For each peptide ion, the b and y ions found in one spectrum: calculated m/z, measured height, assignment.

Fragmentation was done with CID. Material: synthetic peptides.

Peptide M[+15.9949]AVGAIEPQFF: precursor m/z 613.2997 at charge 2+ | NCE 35
688.333: I = 100 <b7>
538.266: I = 95 <y4>
559.291: I = 63 <b6>
667.309: I = 61 <y5>
913.445: I = 41 <b9>
1060.513: I = 19 <b10>
313.155: I = 17 <y2>
780.393: I = 9 <y6>
446.207: I = 8 <b5>
908.451: I = 7 <y8>
318.148: I = 4 <b3>
441.213: I = 1 <y3>
851.430: I = 1 <y7>
785.386: I = 1 <b8>
219.080: I = 1 <b2>
375.170: I = 1 <b4>
1007.520: I = 1 <y9>
1078.557: I = 1 <y10>

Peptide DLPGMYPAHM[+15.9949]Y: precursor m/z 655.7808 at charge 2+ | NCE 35
541.725: I = 100 <y9^2+>
565.244: I = 20 <b10^2+>
634.265: I = 11 <y5>
797.329: I = 7 <y6>
514.233: I = 4 <b5>
677.296: I = 3 <b6>
1082.443: I = 3 <y9>
537.213: I = 2 <y4>
985.391: I = 1 <y8>
1129.480: I = 1 <b10>
229.118: I = 1 <b2>
491.726: I = 1 <b9^2+>
493.199: I = 1 <y8^2+>
383.193: I = 1 <b4>
329.117: I = 1 <y2>
928.369: I = 1 <y7>
466.175: I = 1 <y3>
326.171: I = 1 <b3>
845.386: I = 1 <b8>
982.445: I = 1 <b9>
774.349: I = 1 <b7>
399.168: I = 1 <y6^2+>
464.688: I = 1 <y7^2+>

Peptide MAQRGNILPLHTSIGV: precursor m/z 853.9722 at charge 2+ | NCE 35
884.477: I = 100 <b8>
823.467: I = 64 <y8>
666.864: I = 31 <b12^2+>
766.922: I = 30 <b14^2+>
1094.614: I = 26 <b10>
795.433: I = 21 <b15^2+>
771.393: I = 20 <b7>
710.380: I = 16 <b13^2+>
1231.673: I = 15 <b11>
613.330: I = 15 <y6>
936.551: I = 13 <y9>
752.933: I = 11 <y14^2+>
616.340: I = 11 <b11^2+>
658.309: I = 9 <b6>
788.452: I = 8 <y15^2+>
981.530: I = 4 <b9>
476.271: I = 4 <y5>
726.414: I = 3 <y7>
487.245: I = 3 <b4>
1220.700: I = 3 <y12>
610.854: I = 2 <y12^2+>
544.266: I = 2 <b5>
1049.635: I = 2 <y10>
1332.720: I = 1 <b12>
1163.678: I = 1 <y11>
288.192: I = 1 <y3>
1376.801: I = 1 <y13>
375.224: I = 1 <y4>
491.269: I = 1 <b9^2+>
582.343: I = 1 <y11^2+>
412.237: I = 1 <y8^2+>
331.143: I = 1 <b3>
1419.753: I = 1 <b13>
525.321: I = 1 <y10^2+>
1504.859: I = 1 <y14>
1589.858: I = 1 <b15>

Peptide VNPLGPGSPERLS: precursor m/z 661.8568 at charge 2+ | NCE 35
555.301: I = 100 <y11^2+>
842.437: I = 19 <y8>
899.458: I = 18 <y9>
609.336: I = 11 <b12^2+>
601.330: I = 8 <y5>
1109.595: I = 7 <y11>
481.277: I = 5 <b5>
612.323: I = 4 <y12^2+>
424.255: I = 3 <b4>
722.383: I = 3 <b8>
552.793: I = 2 <b11^2+>
688.362: I = 2 <y6>
214.119: I = 2 <b2>
635.351: I = 1 <b7>
1012.542: I = 1 <y10>
311.171: I = 1 <b3>
450.233: I = 1 <y9^2+>
375.235: I = 1 <y3>
745.384: I = 1 <y7>
948.479: I = 1 <b10>
1104.580: I = 1 <b11>
578.330: I = 1 <b6>
504.278: I = 1 <y4>
421.722: I = 1 <y8^2+>
219.134: I = 1 <y2>
819.436: I = 1 <b9>
373.196: I = 1 <y7^2+>
344.685: I = 1 <y6^2+>
1223.638: I = 1 <y12>
1217.664: I = 1 <b12>

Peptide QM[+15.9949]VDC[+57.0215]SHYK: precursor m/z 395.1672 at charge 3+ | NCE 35
405.166: I = 100 <y6^2+>
454.700: I = 63 <y7^2+>
347.652: I = 29 <y5^2+>
375.170: I = 22 <b3>
534.267: I = 13 <y4>
310.176: I = 12 <y2>
447.235: I = 8 <y3>
490.197: I = 8 <b4>
147.113: I = 7 <y1>
267.637: I = 6 <y4^2+>
276.101: I = 5 <b2>
437.663: I = 5 <b7^2+>
694.298: I = 2 <y5>
224.121: I = 2 <y3^2+>
809.325: I = 1 <y6>
650.227: I = 1 <b5>
737.259: I = 1 <b6>
908.393: I = 1 <y7>

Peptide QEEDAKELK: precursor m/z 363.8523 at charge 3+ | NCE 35
294.689: I = 100 <y5^2+>
352.203: I = 70 <y6^2+>
415.680: I = 14 <b7^2+>
416.724: I = 14 <y7^2+>
502.178: I = 12 <b4>
260.197: I = 11 <y2>
351.159: I = 5 <b6^2+>
481.245: I = 5 <y8^2+>
472.222: I = 5 <b8^2+>
517.334: I = 2 <y4>
389.239: I = 2 <y3>
387.151: I = 2 <b3>
258.108: I = 2 <b2>
259.171: I = 1 <y4^2+>
147.113: I = 1 <y1>
195.123: I = 1 <y3^2+>
588.372: I = 1 <y5>
573.215: I = 1 <b5>
830.353: I = 1 <b7>
701.310: I = 1 <b6>
832.441: I = 1 <y7>

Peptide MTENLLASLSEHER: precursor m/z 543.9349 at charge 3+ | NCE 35
749.878: I = 100 <y13^2+>
699.355: I = 94 <y12^2+>
521.270: I = 27 <y9^2+>
657.295: I = 14 <y5>
429.209: I = 14 <y7^2+>
634.833: I = 11 <y11^2+>
329.151: I = 11 <y5^2+>
464.728: I = 11 <y8^2+>
233.095: I = 8 <b2>
577.812: I = 8 <y10^2+>
441.220: I = 6 <y3>
857.411: I = 6 <y7>
702.349: I = 5 <b6>
385.693: I = 4 <y6^2+>
728.343: I = 3 <b13^2+>
570.263: I = 3 <y4>
589.265: I = 3 <b5>
928.448: I = 3 <y8>
860.418: I = 2 <b8>
175.119: I = 2 <y1>
770.379: I = 2 <y6>
304.162: I = 2 <y2>
773.386: I = 2 <b7>
476.181: I = 2 <b4>
663.822: I = 1 <b12^2+>
973.502: I = 1 <b9>
362.138: I = 1 <b3>
1041.532: I = 1 <y9>
221.114: I = 1 <y3^2+>
1154.616: I = 1 <y10>

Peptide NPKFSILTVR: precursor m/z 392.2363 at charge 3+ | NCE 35
375.235: I = 100 <y3>
488.319: I = 76 <y4>
244.663: I = 56 <y4^2+>
687.382: I = 50 <b6>
400.737: I = 41 <b7^2+>
344.195: I = 39 <b6^2+>
688.435: I = 18 <y6>
574.298: I = 16 <b5>
274.187: I = 15 <y2>
344.721: I = 14 <y6^2+>
530.829: I = 14 <y9^2+>
451.261: I = 13 <b8^2+>
482.303: I = 7 <y8^2+>
188.121: I = 6 <y3^2+>
487.266: I = 4 <b4>
287.653: I = 4 <b5^2+>
212.103: I = 3 <b2>
175.119: I = 3 <y1>
301.205: I = 3 <y5^2+>
418.255: I = 3 <y7^2+>
800.466: I = 3 <b7>
340.198: I = 3 <b3>
500.795: I = 1 <b9^2+>
601.403: I = 1 <y5>
835.504: I = 1 <y7>
901.514: I = 1 <b8>

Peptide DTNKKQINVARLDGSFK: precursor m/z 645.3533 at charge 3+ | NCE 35
738.420: I = 100 <y13^2+>
748.913: I = 57 <b13^2+>
894.474: I = 54 <b16^2+>
438.235: I = 29 <y4>
634.857: I = 25 <b11^2+>
674.373: I = 24 <y12^2+>
859.489: I = 22 <y15^2+>
610.343: I = 18 <y11^2+>
802.468: I = 16 <y14^2+>
820.939: I = 15 <b15^2+>
691.399: I = 15 <b12^2+>
587.315: I = 13 <b5>
553.801: I = 12 <y10^2+>
893.484: I = 11 <y8>
666.346: I = 10 <y6>
828.457: I = 8 <b7>
496.780: I = 7 <y9^2+>
777.423: I = 7 <b14^2+>
822.447: I = 7 <y7>
992.552: I = 6 <y9>
715.373: I = 5 <b6>
294.161: I = 5 <b5^2+>
294.181: I = 5 <y2>
1106.595: I = 5 <y10>
459.220: I = 3 <b4>
521.288: I = 2 <b9^2+>
1219.679: I = 2 <y11>
447.246: I = 2 <y8^2+>
381.213: I = 2 <y3>
217.082: I = 2 <b2>
414.732: I = 2 <b7^2+>
411.727: I = 1 <y7^2+>
277.134: I = 1 <y5^2+>
331.125: I = 1 <b3>
1041.569: I = 1 <b9>
358.190: I = 1 <b6^2+>
942.500: I = 1 <b8>
1347.738: I = 1 <y12>
1112.606: I = 1 <b10>
191.110: I = 1 <y3^2+>

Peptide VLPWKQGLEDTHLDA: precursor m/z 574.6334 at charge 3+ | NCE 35
755.370: I = 100 <y13^2+>
213.160: I = 7 <b2>
706.844: I = 1 <y12^2+>
556.273: I = 1 <y5>
461.779: I = 1 <b8^2+>
800.342: I = 1 <y7>
526.300: I = 1 <b9^2+>
671.299: I = 1 <y6>
613.804: I = 1 <y11^2+>
496.292: I = 1 <b4>
922.551: I = 1 <b8>
759.409: I = 1 <b13^2+>
549.757: I = 1 <y10^2+>
457.217: I = 1 <y8^2+>
205.082: I = 1 <y2>
634.338: I = 1 <b11^2+>
310.213: I = 1 <b3>
400.675: I = 1 <y7^2+>
752.445: I = 1 <b6>
970.448: I = 1 <y9>
318.166: I = 1 <y3>
583.814: I = 1 <b10^2+>
913.426: I = 1 <y8>
455.225: I = 1 <y4>
405.237: I = 1 <b7^2+>
809.467: I = 1 <b7>
336.153: I = 1 <y6^2+>
228.116: I = 1 <y4^2+>
1226.601: I = 1 <y11>
1098.506: I = 1 <y10>
624.387: I = 1 <b5>

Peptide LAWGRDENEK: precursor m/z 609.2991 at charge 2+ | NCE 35
517.239: I = 100 <y8^2+>
699.357: I = 73 <b6>
1071.485: I = 62 <b9>
519.241: I = 48 <y4>
552.757: I = 44 <y9^2+>
828.400: I = 33 <b7>
847.390: I = 29 <y7>
1033.470: I = 29 <y8>
942.443: I = 24 <b8>
390.198: I = 18 <y3>
584.330: I = 7 <b5>
634.268: I = 7 <y5>
536.246: I = 4 <b9^2+>
790.369: I = 4 <y6>
276.155: I = 4 <y2>
1104.507: I = 3 <y9>
371.208: I = 3 <b3>
185.128: I = 3 <b2>
428.229: I = 3 <b4>
471.725: I = 2 <b8^2+>
424.199: I = 2 <y7^2+>
414.704: I = 1 <b7^2+>

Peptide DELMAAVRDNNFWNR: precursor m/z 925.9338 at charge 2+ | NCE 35
868.420: I = 100 <y14^2+>
803.899: I = 44 <y13^2+>
850.395: I = 34 <y6>
1001.472: I = 30 <b9>
886.445: I = 12 <b8>
965.422: I = 8 <y7>
1376.626: I = 4 <b12>
1676.749: I = 4 <b14>
646.318: I = 4 <y10^2+>
1229.558: I = 4 <b11>
358.161: I = 4 <b3>
1115.515: I = 3 <b10>
1562.706: I = 3 <b13>
747.357: I = 3 <y12^2+>
736.353: I = 3 <y5>
622.310: I = 3 <y4>
631.276: I = 2 <b6>
730.344: I = 2 <b7>
681.837: I = 2 <y11^2+>
475.241: I = 2 <y3>
560.238: I = 1 <b5>
489.201: I = 1 <b4>
615.283: I = 1 <b11^2+>
610.800: I = 1 <y9^2+>
561.265: I = 1 <y8^2+>
781.856: I = 1 <b13^2+>
501.240: I = 1 <b9^2+>
1121.524: I = 1 <y8>
289.162: I = 1 <y2>
558.261: I = 1 <b10^2+>
1220.592: I = 1 <y9>
1493.707: I = 1 <y12>
1291.629: I = 1 <y10>
688.817: I = 1 <b12^2+>
483.215: I = 1 <y7^2+>
1362.666: I = 1 <y11>
1735.833: I = 1 <y14>
1606.791: I = 1 <y13>

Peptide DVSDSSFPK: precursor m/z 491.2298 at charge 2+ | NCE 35
767.357: I = 100 <y7>
215.103: I = 29 <b2>
680.325: I = 8 <y6>
244.166: I = 7 <y2>
565.298: I = 4 <y5>
738.294: I = 4 <b7>
302.135: I = 3 <b3>
391.234: I = 3 <y3>
478.266: I = 2 <y4>
417.162: I = 2 <b4>
384.182: I = 2 <y7^2+>
591.226: I = 1 <b6>
433.716: I = 1 <y8^2+>
504.194: I = 1 <b5>
835.347: I = 1 <b8>
147.113: I = 1 <y1>
283.153: I = 1 <y5^2+>
866.425: I = 1 <y8>
239.637: I = 1 <y4^2+>